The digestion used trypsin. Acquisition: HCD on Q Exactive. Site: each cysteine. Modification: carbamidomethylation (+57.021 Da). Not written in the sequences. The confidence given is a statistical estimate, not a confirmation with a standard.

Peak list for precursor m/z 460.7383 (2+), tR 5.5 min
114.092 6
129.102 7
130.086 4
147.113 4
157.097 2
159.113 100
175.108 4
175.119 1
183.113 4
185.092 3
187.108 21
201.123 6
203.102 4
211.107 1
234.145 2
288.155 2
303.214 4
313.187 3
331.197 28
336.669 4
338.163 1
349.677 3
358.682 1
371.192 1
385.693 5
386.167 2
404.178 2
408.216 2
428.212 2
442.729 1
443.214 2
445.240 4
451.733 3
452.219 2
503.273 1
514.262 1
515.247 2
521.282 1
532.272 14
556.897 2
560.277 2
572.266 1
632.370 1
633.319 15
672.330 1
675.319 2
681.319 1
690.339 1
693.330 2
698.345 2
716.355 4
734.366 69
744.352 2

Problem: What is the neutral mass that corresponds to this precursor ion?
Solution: Evaluating 2 × (m/z − 1.00728) gives 919.462 Da.

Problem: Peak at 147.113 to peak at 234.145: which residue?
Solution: Observed 87.032, residue mass 87.032, matched to serine (S).

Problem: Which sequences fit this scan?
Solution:
1. SVTTSNPSK - secure

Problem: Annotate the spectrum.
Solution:
y1-H2O+	129.102
y1-NH3+	130.086
y1+	147.113
int. PS-CO	157.097
a2+	159.113
int. TT-CO	175.108
int. VT-H2O	183.113
int. PS	185.092
b2+	187.108
int. VT	201.123
int. TT	203.102
y2+	234.145
b3+	288.155
y3-H2O+	313.187
y3+	331.197
y7-H2O++	358.682
b4-H2O+	371.192
int. SNPS	386.167
int. TTSN	404.178
y8-H2O++	408.216
y4-NH3+	428.212
y4+	445.240
precursor-H2O++	451.733
y5-H2O+	514.262
y5-NH3+	515.247
y5+	532.272
b6-H2O+	572.266
y6+	633.319
y7-H2O+	716.355
y7+	734.366